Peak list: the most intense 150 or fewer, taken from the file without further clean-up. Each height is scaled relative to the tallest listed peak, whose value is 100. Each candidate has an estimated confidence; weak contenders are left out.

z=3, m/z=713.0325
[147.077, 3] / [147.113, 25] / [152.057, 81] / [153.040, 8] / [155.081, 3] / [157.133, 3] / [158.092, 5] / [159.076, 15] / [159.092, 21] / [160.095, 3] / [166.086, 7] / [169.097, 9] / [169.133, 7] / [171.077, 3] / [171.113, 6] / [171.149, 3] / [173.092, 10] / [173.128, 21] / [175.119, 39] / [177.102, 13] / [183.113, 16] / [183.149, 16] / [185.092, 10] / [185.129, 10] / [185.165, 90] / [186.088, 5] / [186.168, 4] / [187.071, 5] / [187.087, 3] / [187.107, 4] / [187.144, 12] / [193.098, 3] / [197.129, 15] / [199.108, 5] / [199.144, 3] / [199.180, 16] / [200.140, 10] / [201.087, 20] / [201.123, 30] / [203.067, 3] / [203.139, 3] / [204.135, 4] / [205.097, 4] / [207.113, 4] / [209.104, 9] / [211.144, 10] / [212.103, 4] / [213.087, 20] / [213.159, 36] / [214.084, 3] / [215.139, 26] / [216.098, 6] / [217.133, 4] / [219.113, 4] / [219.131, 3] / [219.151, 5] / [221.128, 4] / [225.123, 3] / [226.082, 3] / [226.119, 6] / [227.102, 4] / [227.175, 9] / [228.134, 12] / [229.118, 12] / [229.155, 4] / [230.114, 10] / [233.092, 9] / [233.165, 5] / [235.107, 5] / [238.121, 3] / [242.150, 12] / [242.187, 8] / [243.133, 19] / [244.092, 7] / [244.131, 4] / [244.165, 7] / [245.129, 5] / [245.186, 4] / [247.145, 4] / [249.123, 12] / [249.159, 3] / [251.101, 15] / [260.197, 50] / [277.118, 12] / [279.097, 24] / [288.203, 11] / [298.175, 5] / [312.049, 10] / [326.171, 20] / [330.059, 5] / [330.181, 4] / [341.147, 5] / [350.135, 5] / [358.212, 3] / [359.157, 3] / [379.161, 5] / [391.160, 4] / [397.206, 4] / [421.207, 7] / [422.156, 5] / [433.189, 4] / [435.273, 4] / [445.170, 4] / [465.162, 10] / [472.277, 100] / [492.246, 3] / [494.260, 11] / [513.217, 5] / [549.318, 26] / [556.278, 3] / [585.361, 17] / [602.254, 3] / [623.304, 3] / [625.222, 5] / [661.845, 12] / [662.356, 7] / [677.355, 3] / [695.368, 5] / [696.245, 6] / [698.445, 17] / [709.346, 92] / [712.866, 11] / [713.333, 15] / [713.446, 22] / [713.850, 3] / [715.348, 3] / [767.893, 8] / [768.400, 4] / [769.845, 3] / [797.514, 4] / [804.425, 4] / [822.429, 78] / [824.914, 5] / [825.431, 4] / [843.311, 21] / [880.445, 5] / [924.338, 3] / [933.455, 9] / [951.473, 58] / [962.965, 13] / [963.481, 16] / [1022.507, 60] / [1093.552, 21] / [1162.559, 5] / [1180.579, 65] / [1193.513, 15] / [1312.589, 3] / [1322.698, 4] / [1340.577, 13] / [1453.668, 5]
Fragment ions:
- 147.113: y1
- 260.197: y2
- 472.277: y4
- 585.361: y5
- 698.445: y6
- 797.514: y7
- 1322.698: y12
- 767.893: y14^2+
- 824.914: y15^2+
- 962.965: y17^2+
- 213.159: b2
- 1193.513: b11
- 1340.577: b12
- 242.187: y2-H2O
- 185.165: a2
- 1312.589: a12
- 326.171: IPD internal
- 341.147: ENP internal
- 391.160: FEN internal
- 186.168: a2 isotope
- 768.400: y14^2+ isotope
Assignment: IVFENPDPSDGFVLIPDLK and a sodium ion in place of a proton (+21.982 Da), position not fixed by the fragments 0.90
Protein match: m7GpppX diphosphatase (Dcps, Q9DAR7); Observed mass: 2136.076 Da

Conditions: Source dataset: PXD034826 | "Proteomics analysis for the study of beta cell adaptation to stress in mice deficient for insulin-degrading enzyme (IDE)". Sampled organism(s): Mus musculus. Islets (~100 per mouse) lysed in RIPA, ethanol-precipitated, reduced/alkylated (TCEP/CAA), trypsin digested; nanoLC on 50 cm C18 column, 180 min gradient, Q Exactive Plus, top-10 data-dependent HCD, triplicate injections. Sample conditions: strain: NOD; material: pancreatic islets. Protease used: trypsin. Note that fragments of known charge are reported as if singly charged.